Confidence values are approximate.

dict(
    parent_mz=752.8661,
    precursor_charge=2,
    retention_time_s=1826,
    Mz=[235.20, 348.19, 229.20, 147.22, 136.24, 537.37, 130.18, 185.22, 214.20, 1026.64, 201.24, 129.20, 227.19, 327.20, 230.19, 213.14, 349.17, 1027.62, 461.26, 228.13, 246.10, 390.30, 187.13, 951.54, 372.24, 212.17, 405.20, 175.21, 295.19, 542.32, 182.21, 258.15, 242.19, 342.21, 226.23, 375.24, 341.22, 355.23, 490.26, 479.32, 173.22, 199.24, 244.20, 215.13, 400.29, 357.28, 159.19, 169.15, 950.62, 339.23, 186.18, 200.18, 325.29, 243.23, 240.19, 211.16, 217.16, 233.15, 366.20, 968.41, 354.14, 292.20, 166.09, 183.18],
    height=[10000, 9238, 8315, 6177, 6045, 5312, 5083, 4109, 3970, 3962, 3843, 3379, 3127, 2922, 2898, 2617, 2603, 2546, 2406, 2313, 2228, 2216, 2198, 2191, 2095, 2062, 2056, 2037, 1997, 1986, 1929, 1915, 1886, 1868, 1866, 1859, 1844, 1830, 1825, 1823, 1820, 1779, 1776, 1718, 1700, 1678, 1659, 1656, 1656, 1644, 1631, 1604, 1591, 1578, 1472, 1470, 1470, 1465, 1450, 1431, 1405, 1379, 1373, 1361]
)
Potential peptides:
1) HPMLPNYDFGSVK - high
Modifications: none
Bonds covered: 7 of 12
Protein: Luciferin 4-monooxygenase (LOC726625, A0A7M7MMP7)
Species: Apis mellifera
Neutral mass: 1503.718 Da
Peak assignments: y1-H2O at 129.20, y1-NH3 at 130.18, imm(Y) at 136.24, y1 at 147.22, b2-H2O at 217.16, y2-NH3 at 229.20, b2 at 235.20, y2 at 246.10, b3-H2O at 348.19, b3 at 366.20, y4-H2O at 372.24, y4 at 390.30, b4-H2O at 461.26, b4 at 479.32, y5 at 537.37, b8-NH3 at 951.54, b8 at 968.41, y9 at 1026.64, y9 13C at 1027.62

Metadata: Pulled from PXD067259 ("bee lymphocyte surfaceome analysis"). The sample derives from Apis mellifera. Sample details: material: hemocytes; extract: cell-surface tryptic shaving peptides. The digestion used trypsin. Acquisition details: instrument Orbitrap Exploris 240, fragmentation HCD. Fragment tolerance: 0.5 m/z.